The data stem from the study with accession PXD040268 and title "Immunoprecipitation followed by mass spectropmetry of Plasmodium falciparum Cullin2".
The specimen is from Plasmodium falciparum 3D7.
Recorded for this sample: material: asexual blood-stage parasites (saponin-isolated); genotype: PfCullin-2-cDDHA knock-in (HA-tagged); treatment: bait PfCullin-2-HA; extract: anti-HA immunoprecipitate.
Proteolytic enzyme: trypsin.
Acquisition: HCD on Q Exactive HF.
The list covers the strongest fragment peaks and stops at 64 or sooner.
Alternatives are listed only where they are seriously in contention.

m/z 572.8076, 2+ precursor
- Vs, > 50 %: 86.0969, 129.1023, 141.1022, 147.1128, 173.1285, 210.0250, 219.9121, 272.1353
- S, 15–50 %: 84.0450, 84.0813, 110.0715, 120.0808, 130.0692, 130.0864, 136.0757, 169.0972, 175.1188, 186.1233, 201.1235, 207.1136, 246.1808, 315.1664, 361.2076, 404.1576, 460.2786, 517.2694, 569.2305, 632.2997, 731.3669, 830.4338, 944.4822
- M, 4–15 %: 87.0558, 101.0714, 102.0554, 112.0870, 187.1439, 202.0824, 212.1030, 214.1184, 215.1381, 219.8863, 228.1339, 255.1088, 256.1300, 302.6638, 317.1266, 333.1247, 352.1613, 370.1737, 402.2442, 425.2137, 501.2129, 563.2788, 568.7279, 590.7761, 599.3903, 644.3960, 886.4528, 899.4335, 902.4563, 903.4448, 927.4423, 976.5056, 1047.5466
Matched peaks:
y1 +R	175.12
y3 +NI	402.24
y4 +D	517.27
y5 +D	632.30
y6 +V	731.37
y7 +V	830.43
y8 +N	944.48
b2 +SI	201.12
b3 +N	315.17
a2	173.13
L/I immonium	86.10
N immonium	87.06
R-NH3 immonium	112.09
Sequence: SINVVDDNIR, fairly confident, 90%
Modifications: none
Elemental formula: C47H81N15O18
Calculated mass: 1143.5884 Da
Precursor error: +10.7 ppm
Bond coverage: 7 of 9
Taxon: Plasmodium falciparum
Further peaks fit a co-eluting peptide: PASNMAIVDVK/2 at m/z 572.81, with y1 147.11, b2 169.10, y2 246.18, b3 256.13, y3 361.21, b4 370.17, y4 460.28, b5 501.21, y6 644.40, b9 899.43, y10 1047.55